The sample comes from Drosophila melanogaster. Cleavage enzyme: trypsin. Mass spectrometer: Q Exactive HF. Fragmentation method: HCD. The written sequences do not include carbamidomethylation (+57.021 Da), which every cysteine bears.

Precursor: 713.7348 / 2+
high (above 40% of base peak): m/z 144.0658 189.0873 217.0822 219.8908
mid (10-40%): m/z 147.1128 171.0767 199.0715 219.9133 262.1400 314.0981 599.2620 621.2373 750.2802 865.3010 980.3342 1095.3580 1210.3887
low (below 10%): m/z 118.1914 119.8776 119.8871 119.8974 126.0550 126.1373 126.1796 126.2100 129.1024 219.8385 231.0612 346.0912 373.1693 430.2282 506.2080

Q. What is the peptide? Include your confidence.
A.
#1 DTDDDDEDDEDK - confident, 99%

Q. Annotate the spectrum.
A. {"129.10": "y1-H2O", "147.11": "y1", "189.09": "a2", "199.07": "b2-H2O", "217.08": "b2", "231.06": "internal-DD", "262.14": "y2", "314.10": "b3-H2O", "346.09": "internal-DDD", "373.17": "y3-H2O", "506.21": "y4", "621.24": "y5", "750.28": "y6", "865.30": "y7", "980.33": "y8", "1095.36": "y9", "1210.39": "y10"}

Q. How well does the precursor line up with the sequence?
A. The m/z should be 713.7342 in theory, so the error is +0.8 ppm.

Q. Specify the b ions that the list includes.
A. b2.

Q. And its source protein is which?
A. IP16861p (l(2)01289, A2RVF1), residues 218 to 229; number of other genes with the same peptide: 1.